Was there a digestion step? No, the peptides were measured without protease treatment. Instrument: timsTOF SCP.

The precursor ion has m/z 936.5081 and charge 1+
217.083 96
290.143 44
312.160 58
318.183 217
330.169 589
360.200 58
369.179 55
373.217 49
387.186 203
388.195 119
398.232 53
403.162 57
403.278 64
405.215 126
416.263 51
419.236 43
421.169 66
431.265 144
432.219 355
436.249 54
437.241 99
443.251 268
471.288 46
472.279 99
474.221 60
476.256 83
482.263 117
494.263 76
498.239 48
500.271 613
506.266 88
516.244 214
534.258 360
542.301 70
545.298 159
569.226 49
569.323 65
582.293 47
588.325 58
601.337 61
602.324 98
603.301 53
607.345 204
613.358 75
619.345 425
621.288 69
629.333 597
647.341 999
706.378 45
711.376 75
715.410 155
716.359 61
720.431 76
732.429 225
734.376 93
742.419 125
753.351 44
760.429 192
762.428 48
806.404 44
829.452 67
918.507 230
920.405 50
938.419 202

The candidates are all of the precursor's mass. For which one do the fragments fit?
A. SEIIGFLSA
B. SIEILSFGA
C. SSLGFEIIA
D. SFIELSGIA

A, that is, SEIIGFLSA. Totals of matched b and y ions: 10 for A, 4 for B, 3 for C and 1 for D.

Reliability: 99%
Fragment matches: 437.241 y4; 494.263 y5; 607.345 y6; 720.431 y7; 217.083 b2; 330.169 b3; 443.251 b4; 500.271 b5; 647.341 b6; 760.429 b7; 419.236 y4-H2O; 476.256 y5-H2O; 482.263 b5-H2O; 629.333 b6-H2O; 742.419 b7-H2O; 829.452 b8-H2O; 472.279 a5; 619.345 a6; 732.429 a7; 318.183 int(IGF); 405.215 int(GFLS); 431.265 int(IIGF)